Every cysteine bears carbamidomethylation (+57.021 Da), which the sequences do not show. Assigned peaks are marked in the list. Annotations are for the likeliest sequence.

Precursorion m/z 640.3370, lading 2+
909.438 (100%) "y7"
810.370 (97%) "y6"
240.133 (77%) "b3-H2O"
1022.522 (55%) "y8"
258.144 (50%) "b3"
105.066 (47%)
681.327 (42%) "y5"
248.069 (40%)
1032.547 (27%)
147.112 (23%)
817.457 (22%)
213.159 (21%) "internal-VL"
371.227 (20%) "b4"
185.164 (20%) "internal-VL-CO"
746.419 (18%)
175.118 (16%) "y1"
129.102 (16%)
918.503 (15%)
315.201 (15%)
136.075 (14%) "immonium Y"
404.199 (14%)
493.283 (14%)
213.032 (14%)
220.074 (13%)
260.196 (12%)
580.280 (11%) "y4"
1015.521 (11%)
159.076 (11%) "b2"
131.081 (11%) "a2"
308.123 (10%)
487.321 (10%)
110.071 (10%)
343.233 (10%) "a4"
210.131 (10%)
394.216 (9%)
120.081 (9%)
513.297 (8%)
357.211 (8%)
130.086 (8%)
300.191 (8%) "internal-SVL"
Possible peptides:
#1 ASVLVETNQYR (99%)
Chemical formula: C55H90N16O19
Calculated mass: 1278.6568 Da
Intensity explained: 60%
Bonds covered: 7 of 10
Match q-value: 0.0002
Protein match: Clathrin heavy chain (LOC116303332, A0A6P8IR16)
Precursor neutral mass: 1278.659 Da
Termini: one end was not made by the enzyme
Order taken from the database: A1-S2, N8-Y10

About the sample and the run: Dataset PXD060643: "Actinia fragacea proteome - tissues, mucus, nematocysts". Species: Actinia fragacea. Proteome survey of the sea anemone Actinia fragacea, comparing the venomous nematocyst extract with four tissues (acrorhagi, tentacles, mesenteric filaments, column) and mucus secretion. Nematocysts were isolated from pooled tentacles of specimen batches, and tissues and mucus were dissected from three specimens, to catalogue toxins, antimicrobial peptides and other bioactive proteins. Sample conditions: extract: SDT buffer protein extract, trypsin digest. Protease for the digest: trypsin. The experiment used Q Exactive HF as its mass spectrometer.